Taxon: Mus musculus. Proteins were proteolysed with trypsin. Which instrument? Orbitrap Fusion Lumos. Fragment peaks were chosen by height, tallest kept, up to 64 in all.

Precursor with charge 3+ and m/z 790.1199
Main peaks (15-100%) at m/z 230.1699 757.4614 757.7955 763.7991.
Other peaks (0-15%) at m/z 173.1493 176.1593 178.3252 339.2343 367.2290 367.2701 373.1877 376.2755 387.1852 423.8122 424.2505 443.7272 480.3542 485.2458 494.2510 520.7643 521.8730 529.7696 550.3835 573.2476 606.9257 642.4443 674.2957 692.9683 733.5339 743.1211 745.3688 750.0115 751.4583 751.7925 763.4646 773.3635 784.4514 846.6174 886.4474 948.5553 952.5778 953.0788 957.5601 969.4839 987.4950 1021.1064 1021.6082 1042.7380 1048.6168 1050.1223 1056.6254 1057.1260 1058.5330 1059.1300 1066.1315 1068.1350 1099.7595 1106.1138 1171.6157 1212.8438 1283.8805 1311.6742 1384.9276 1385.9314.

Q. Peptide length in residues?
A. It contains 15 residues.

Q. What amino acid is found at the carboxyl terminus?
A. That is lysine (K).

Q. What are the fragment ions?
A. y1 +K[TMT6plex] = 376.2755, y2 +K[TMT6plex] = 733.5339, y2^2 = 367.2701, y3 +L = 846.6174, y3^2 = 423.8122, y4^2 +I = 480.3542, b1 +[TMT6plex]-H = 367.2290, b2 +G = 424.2505, b3 +C[Methylthio] = 573.2476, b4 +T = 674.2957, b5 +V = 773.3635, b5^2 = 387.1852, b6 +L = 886.4474, b6^2 = 443.7272, b7 +T = 987.4950, b7^2 = 494.2510, b8 +A = 1058.5330, b8^2 = 529.7696, b9 +L = 1171.6157, y5-H3PO4 = 1042.7380, y5-H3PO4^2 = 521.8730, y6-H3PO4 = 1099.7595, y6-H3PO4^2 = 550.3835, y7-H3PO4 = 1212.8438, y7-H3PO4^2 = 606.9257, y8-H3PO4 = 1283.8805, y8-H3PO4^2 = 642.4443, y9-H3PO4 = 1384.9276, y9-H3PO4^2 = 692.9683, y14-H3PO4^2 = 952.5778, b7-H2O = 969.4839, b7-H2O^2 = 485.2458, b8-H2O^2 = 520.7643, b11-H3PO4 = 1311.6742, a1 = 339.2343, a5 = 745.3688, precursor-H3PO4^3 = 757.4614, precursor-NH3^3 = 784.4514, intact tag = 230.1699, y9-H3PO4 13C = 1385.9314

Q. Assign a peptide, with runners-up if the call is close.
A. [TMT6plex]-HGC[Methylthio]TVLTALGT[Phospho]ILK[TMT6plex]K[TMT6plex] 99%

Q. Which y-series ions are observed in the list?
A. y1, y2, y3 and y4.

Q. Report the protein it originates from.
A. Myoglobin (Mb, P04247), residues 65 to 79.

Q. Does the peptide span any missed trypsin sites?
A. Yes; the enzyme missed 1, after K14.